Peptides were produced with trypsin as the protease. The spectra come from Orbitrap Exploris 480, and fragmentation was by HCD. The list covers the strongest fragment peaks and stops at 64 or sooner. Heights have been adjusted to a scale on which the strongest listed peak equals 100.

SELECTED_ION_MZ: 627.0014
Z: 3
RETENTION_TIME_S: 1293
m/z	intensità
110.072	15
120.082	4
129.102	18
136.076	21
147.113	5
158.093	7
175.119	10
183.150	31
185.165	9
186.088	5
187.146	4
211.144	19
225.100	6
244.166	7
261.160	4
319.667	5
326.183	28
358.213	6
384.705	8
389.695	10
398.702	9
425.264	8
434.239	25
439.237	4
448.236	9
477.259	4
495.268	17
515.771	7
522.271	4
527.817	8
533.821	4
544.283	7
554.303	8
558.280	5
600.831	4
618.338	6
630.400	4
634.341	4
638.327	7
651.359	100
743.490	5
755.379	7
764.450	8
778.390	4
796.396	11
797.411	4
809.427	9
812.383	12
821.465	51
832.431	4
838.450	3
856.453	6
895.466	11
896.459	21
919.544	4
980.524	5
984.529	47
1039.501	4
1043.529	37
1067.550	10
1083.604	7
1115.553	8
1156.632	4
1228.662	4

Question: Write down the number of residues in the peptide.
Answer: Peptide length = 17 residues.

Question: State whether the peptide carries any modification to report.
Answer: No modifications to list.

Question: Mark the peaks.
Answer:
175.12  y1
425.26  y3
554.30  y4
651.36  y5
326.18  y5 2+
764.45  y6
821.47  y7
984.53  y8
1083.60  y9
225.10  b2
638.33  b6
319.67  b6 2+
796.40  b8
398.70  b8 2+
895.47  b9
448.24  b9 2+
1115.55  b11
558.28  b11 2+
158.09  y1-NH3
778.39  b8-H2O
389.70  b8-H2O 2+
183.15  internal LP-CO
211.14  internal LP
110.07  H immonium
136.08  Y immonium

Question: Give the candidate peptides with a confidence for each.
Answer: HSGKIDSAVYGLPELHR
Confidence in the match: firm

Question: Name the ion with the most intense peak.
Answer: You are looking at y5 at m/z 651.359, which corresponds to the last 5 residues (PELHR), charge 1+.

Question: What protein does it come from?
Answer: N-acetyl-gamma-glutamyl-phosphate reductase (argC, Q6M102, Methanococcus maripaludis), residues 119 to 135.